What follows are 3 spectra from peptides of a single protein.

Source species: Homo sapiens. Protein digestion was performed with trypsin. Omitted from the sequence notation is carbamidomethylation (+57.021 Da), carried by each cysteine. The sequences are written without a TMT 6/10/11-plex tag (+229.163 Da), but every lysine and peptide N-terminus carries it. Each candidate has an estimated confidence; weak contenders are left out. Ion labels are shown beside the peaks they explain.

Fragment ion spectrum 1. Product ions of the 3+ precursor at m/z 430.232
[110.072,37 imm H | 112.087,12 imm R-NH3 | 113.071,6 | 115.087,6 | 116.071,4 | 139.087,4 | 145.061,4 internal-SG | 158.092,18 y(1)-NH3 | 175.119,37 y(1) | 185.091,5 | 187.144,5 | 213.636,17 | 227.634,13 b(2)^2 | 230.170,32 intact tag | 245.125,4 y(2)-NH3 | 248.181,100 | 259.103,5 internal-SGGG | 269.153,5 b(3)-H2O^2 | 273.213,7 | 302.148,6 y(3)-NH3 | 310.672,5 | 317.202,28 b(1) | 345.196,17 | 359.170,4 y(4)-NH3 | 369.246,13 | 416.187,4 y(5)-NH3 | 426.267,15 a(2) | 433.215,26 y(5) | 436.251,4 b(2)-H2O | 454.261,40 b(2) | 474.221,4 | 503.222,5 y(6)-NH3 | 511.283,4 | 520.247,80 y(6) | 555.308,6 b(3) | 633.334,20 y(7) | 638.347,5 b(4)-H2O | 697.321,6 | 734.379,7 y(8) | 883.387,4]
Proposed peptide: SHTTISGGGSR (99%)

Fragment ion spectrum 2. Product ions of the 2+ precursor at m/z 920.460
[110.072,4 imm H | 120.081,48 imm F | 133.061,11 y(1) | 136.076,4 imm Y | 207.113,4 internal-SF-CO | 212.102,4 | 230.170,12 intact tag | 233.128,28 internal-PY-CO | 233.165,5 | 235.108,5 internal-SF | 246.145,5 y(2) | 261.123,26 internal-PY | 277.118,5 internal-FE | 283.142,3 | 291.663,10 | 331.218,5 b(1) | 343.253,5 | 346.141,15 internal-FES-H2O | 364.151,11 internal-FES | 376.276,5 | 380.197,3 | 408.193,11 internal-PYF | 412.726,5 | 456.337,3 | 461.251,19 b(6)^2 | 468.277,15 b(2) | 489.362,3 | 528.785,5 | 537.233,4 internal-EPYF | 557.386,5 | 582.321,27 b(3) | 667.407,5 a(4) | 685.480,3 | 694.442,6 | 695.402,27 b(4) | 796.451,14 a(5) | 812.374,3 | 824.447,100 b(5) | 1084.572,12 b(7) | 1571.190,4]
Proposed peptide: THNLEPYFESFIN (99%)

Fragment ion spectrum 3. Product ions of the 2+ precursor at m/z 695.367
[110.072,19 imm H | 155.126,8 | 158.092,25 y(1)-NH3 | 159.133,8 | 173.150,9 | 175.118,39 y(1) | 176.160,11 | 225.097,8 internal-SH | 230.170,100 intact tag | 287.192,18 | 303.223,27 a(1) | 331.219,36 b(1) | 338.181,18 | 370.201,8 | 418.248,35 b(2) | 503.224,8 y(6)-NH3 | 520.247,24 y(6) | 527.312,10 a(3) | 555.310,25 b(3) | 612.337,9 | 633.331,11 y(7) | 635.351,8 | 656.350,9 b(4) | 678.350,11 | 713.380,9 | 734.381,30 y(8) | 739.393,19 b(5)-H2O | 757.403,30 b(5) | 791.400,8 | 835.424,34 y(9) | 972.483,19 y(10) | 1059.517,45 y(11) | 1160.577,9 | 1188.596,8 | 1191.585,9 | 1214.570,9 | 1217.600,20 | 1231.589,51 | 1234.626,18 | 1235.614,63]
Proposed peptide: TSHTTISGGGSR (99%)

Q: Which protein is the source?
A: Keratin, type II cytoskeletal 1 (KRT1, P04264).

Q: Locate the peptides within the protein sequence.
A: THNLEPYFESFIN (224-236), TSHTTISGGGSR (507-518), SHTTISGGGSR (508-518).

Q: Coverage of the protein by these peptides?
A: Of the 644 residues in the protein, the peptides cover 25, or 4%.